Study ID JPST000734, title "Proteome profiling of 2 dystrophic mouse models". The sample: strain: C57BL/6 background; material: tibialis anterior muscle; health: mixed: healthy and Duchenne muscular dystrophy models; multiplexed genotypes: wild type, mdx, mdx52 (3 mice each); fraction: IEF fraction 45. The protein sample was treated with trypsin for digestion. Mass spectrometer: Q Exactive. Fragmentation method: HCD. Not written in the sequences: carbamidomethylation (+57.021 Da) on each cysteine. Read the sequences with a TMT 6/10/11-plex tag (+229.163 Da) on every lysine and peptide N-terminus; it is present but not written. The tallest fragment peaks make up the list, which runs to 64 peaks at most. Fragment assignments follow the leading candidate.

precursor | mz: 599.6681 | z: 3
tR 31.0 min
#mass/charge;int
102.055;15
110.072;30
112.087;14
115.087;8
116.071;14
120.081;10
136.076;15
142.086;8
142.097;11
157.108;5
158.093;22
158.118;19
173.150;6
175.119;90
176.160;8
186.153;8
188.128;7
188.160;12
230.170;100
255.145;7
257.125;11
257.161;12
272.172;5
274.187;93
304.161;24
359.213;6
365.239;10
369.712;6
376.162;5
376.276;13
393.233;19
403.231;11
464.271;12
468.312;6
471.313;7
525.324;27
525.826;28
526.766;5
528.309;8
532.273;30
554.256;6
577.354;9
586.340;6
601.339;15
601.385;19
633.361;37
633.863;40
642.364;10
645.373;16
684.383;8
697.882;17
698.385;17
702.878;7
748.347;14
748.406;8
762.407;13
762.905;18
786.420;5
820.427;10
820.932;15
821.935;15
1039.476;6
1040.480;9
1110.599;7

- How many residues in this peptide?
  Number of residues: 11.

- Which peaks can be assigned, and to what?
  imm E at 102.055, imm R-NH3 at 112.087, imm Y at 136.076, y1-H2O+ at 157.108, y1-NH3+ at 158.093, y1+ at 175.119, tag ion at 230.170, y2-NH3+ at 257.161, y2+ at 274.187, a1+ at 365.239, b1+ at 393.233, y3+ at 403.231, b2+ at 464.271, b5++ at 525.324, b5++ M+1 at 525.826, y4+ at 532.273, b3+ at 577.354, b7++ at 633.361, b7++ M+1 at 633.863, b8++ at 697.882, b8++ M+1 at 698.385, y10++ at 702.878, y6+ at 748.347, b9++ at 762.407, b9++ M+1 at 762.905

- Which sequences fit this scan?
  - YALKDTDEEVR [secure, 99%]

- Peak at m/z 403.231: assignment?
  At m/z 403.231 the ion is y3+, which denotes the last 3 residues (EVR), charge 1+.

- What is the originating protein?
  Ryanodine receptor 1 (Ryr1, E9PZQ0), residues 3541 to 3551.

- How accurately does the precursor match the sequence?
  The calculated m/z comes out at 599.6647, for an error of +5.7 ppm.